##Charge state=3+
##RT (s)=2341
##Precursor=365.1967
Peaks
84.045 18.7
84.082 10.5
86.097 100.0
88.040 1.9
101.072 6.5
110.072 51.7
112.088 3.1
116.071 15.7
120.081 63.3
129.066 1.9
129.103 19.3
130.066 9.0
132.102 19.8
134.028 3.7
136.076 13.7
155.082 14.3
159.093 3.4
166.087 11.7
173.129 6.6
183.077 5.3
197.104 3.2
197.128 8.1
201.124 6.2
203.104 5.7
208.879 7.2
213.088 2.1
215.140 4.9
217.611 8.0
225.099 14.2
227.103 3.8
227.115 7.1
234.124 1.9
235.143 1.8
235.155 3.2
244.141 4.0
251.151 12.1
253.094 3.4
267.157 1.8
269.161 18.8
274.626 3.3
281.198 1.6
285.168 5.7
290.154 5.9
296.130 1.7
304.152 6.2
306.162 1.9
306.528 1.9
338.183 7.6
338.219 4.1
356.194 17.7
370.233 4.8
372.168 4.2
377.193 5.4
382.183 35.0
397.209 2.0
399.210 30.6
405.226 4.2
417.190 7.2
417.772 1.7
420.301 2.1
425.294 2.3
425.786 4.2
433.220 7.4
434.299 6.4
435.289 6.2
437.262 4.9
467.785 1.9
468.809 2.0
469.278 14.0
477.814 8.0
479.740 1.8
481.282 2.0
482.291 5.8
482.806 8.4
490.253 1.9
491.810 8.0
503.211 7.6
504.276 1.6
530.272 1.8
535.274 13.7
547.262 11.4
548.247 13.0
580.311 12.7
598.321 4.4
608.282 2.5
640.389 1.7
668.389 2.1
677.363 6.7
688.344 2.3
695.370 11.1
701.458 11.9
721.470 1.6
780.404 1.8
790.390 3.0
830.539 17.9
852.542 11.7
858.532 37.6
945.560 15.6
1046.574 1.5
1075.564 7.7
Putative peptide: QRNPEISHL
Confidence: 0.99
Chemical formula: C46H76N16O15
Precursor mass error: +0.6 ppm
Backbone bonds with an ion: 7 of 8
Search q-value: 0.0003
Source protein: Ubiquilin-2 (UBQLN2, Q9UHD9)
Position in protein: 216-224
Protein's organism: Homo sapiens
Measured neutral mass: 1092.568 Da
Order not fixed by the main ion series: Q1-R2
Fragment ions: 84.045 is E-H2O immonium; 86.097 is L/I immonium; 101.072 is a1; 110.072 is H immonium; 112.088 is R-NH3 immonium; 132.102 is y1; 235.143 is y4(2+); 251.151 is y2-H2O; 267.157 is b2-H2O; 269.161 is y2; 285.168 is b2; 304.152 is b5-H2O(2+); 338.183 is y3-H2O; 356.194 is y3; 382.183 is b3-NH3; 399.210 is b3; 469.278 is y4; 580.311 is y5-H2O; 598.321 is y5; 608.282 is b5-NH3; 677.363 is y6-H2O; 695.370 is y6

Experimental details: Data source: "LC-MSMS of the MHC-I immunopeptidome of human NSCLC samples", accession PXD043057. Taxonomy: Homo sapiens. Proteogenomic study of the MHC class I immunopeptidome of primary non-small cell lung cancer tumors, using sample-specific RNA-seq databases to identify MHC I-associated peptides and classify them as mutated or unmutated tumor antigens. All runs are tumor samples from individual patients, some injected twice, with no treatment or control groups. Experimental condition: material: lung tumor tissue; clinical group: non-small cell lung carcinoma; extract: MHC class I immunoprecipitation (W6/32), eluted peptides. Keep in mind that nobody digested this sample with a protease before measuring it. These spectra were measured on orbitrap.